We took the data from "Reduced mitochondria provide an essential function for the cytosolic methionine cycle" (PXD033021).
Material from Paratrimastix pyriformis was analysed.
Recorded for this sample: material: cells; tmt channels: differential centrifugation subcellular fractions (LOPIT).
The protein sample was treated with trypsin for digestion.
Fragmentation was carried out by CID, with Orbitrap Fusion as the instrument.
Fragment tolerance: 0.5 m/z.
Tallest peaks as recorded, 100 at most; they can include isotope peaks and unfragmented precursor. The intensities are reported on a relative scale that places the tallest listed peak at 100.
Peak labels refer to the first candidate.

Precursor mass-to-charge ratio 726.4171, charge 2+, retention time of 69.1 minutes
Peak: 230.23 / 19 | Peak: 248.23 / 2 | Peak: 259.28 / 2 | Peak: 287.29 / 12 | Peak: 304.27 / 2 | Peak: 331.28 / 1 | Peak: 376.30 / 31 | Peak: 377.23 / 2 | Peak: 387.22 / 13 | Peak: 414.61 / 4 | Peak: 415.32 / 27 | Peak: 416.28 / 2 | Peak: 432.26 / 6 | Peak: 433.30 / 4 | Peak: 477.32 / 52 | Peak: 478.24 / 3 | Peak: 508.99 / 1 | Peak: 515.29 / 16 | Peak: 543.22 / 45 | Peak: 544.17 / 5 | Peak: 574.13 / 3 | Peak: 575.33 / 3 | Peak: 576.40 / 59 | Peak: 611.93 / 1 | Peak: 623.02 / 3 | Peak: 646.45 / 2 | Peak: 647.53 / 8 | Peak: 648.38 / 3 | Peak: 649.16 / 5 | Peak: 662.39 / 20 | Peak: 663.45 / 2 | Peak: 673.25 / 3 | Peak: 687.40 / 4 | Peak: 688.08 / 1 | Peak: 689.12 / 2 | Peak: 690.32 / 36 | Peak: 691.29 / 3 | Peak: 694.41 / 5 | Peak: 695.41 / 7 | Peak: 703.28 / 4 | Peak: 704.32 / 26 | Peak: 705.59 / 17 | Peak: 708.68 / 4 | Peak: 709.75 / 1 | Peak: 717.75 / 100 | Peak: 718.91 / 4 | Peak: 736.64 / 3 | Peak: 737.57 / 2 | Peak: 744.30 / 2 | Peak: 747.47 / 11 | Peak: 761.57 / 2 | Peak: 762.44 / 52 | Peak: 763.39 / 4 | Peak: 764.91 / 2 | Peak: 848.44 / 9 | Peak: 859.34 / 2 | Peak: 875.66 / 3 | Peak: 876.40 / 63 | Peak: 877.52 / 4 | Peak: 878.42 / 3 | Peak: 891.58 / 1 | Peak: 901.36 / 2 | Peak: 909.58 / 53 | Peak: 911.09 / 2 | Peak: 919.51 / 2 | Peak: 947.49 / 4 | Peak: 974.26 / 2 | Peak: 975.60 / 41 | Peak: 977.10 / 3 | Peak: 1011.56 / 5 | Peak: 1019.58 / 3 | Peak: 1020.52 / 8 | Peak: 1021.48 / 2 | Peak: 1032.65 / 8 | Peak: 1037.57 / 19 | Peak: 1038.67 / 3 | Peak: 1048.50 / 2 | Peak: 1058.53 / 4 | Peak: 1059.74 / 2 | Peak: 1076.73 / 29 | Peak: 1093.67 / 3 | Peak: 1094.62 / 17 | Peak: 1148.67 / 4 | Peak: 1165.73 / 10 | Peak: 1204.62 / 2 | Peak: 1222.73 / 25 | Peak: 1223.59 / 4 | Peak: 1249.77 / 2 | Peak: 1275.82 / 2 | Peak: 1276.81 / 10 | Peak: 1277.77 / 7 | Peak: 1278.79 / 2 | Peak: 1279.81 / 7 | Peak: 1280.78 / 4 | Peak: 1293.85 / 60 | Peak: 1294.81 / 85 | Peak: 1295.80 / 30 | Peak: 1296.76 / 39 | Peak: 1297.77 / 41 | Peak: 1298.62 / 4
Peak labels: 376.30 y1 +K[+229.1629], 477.32 y2 +T, 576.40 y3 +V, 705.59 y4 +E, 762.44 y5 +G, 909.58 y6 +F, 1037.57 y7 +Q, 1165.73 y8 +Q, 287.29 b1 +[+229.1629]-G, 415.32 b2 +Q, 543.22 b3 +Q, 690.32 b4 +F, 747.47 b5 +G, 876.40 b6 +E, 975.60 b7 +V, 1076.73 b8 +T, 687.40 y4-H2O, 1019.58 y7-H2O, 1020.52 y7-NH3, 1148.67 y8-NH3, 673.25 b4-NH3, 1058.53 b8-H2O, 259.28 a1, 387.22 a2, 515.29 a3, 662.39 a4, 848.44 a6, 947.49 a7, 717.75 parent-H2O++, 377.23 y1 M+1, 416.28 b2 M+1, 478.24 y2 M+1, 544.17 b3 M+1, 691.29 b4 M+1, 763.39 y5 M+1, 877.52 b6 M+1, 1021.48 y7-NH3 M+1, 1038.67 y7 M+1
Ranking: {"[+229.1629]-GQQFGEVTK[+229.1629]": 0.99}
PTMs: a TMT 6/10/11-plex tag on the N-terminus and a TMT 6/10/11-plex tag on K9
Theoretical neutral mass: 1450.8186 Da
Explained intensity: 60%
Bond coverage: 8 of 8
Protein match: Cathepsin D (PAPYR_3404, A0ABQ8US88)
Residues: 1443-1451
Taxon: Paratrimastix pyriformis
Precursor neutral mass: 1450.820 Da